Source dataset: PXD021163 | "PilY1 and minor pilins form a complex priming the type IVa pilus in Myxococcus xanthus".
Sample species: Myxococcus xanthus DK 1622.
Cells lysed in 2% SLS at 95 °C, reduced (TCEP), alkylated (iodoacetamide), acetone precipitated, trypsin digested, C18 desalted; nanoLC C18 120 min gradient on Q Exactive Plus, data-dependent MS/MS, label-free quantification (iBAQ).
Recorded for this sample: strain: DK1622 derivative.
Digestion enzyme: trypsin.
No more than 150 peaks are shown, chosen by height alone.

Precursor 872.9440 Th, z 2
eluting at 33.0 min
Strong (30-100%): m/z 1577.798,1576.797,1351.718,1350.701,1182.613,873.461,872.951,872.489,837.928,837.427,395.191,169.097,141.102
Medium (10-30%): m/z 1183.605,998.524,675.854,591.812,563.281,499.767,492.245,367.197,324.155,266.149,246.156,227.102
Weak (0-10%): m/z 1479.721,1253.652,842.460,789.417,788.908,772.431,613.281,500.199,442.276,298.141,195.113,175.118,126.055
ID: APPEPAPSPEATSAPVAR
Conf.: confident
Not ruled out: none in contention
Modified residues: none | Share of listed intensity explained: 81% | Bond coverage: 11 of 17 | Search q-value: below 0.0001 | Protein: Protein-glutamate methylesterase/protein-glutamine glutaminase 5 (cheB5, Q1CWZ9) | Residues: 140-157 | Protein's organism: Myxococcus xanthus | Order not shown by the fragments: P7-S8, P9-E10, A11-A14, P15-V16
Identified fragments: 1350.701: y14+ | 837.427: y17++ | 873.461: p++ 13C | 141.102: a2+ | 837.928: y17++ 13C | 1576.797: y16+ | 169.097: b2+ | 1182.613: y12+ | 395.191: b4+ | 1577.798: y16+ 13C | 872.951: p++ | 324.155: int PPE | 591.812: y12++ | 675.854: y14++ | 499.767: y10++ | 998.524: y10+ | 246.156: y2+ | 563.281: b6+ | 492.245: b5+ | 266.149: b3+ | 367.197: a4+ | 227.102: int PE | 1253.652: y13+ | 175.118: y1+ | 195.113: int PP | 772.431: y8+ | 788.908: y16++ | 442.276: y4+ | 298.141: int EPA